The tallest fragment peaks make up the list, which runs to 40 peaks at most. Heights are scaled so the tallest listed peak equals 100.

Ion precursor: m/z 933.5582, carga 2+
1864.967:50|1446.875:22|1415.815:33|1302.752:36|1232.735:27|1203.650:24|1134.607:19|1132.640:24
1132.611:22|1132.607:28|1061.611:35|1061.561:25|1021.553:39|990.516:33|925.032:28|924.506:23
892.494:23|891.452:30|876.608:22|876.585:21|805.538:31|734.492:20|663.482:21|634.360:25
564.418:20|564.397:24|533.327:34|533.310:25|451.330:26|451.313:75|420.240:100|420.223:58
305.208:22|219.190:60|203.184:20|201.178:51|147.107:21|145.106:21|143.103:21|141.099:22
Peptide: (itraq8)-DITQEVAAAVIK(itraq8)
Estimated confidence: very strong
Alternative assignments: none
Mods: an iTRAQ 8-plex tag on the N-terminus and an iTRAQ 8-plex tag on K12
Molecular formula: C69[13C]14H144N20[15N]2O25
Calculated mass: 1865.1083 Da
Precursor error: -3.5 ppm
Neutral mass: 1865.102 Da
Order taken from the database: Q4-V6
Explained peaks: y1 (451.31); y2 (564.40); y3 (663.48); y5 (805.54); y6 (876.59); y9 (1232.74); y11 (1446.88); b1 (420.24); b2 (533.33); b3 (634.36); b7 (1061.56); b8 (1132.61); b9 (1203.65); b11 (1415.82); precursor-NH3++ (925.03)

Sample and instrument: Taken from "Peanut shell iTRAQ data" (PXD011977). Sample organism: Arachis hypogaea. Proteolysis: trypsin. MS instrument: TripleTOF 5600.